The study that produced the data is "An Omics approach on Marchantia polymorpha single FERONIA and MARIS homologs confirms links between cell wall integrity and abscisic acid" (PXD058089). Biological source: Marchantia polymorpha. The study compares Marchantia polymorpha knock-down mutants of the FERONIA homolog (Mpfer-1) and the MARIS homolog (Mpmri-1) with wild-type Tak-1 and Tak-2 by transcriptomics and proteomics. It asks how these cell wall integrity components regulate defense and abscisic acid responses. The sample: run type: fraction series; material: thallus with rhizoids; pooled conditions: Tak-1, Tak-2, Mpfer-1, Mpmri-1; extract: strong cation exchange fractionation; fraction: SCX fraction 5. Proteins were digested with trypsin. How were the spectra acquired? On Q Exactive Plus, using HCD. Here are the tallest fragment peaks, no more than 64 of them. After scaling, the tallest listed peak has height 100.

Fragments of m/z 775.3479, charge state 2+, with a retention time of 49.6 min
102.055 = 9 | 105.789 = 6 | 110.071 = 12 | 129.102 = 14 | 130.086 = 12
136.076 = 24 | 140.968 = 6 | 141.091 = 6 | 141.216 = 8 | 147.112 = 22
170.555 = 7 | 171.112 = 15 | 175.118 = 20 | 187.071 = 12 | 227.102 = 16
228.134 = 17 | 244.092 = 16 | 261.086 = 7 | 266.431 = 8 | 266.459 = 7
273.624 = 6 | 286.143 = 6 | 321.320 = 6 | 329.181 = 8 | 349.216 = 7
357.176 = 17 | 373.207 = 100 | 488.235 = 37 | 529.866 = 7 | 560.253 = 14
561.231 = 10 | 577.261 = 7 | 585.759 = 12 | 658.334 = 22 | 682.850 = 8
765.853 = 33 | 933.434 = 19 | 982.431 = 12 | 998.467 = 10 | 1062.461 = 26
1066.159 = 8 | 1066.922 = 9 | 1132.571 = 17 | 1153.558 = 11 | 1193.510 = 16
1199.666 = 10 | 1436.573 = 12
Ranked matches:
1) LGGEMEM(+15.99)QGIDPEK	0.99
Matched intensity: 55% | Backbone bonds with an ion: 8 of 13 | Precursor neutral mass: 1548.681 Da | Order taken from the database: L1-G2, M5-E6, M7-Q8, G9-I10, P12-E13
Marked peaks:
  373.207 y3
  488.235 y4
  1062.461 b10
  147.112 y1
  658.334 y6
  933.434 y8
  228.134 b3
  357.176 b4
  1193.510 y10
  227.102 int. PE
  244.092 int. GGE
  171.112 b2
  129.102 y1-H2O
  130.086 y1-NH3
  187.071 int. GE
  102.055 immonium E
  329.181 a4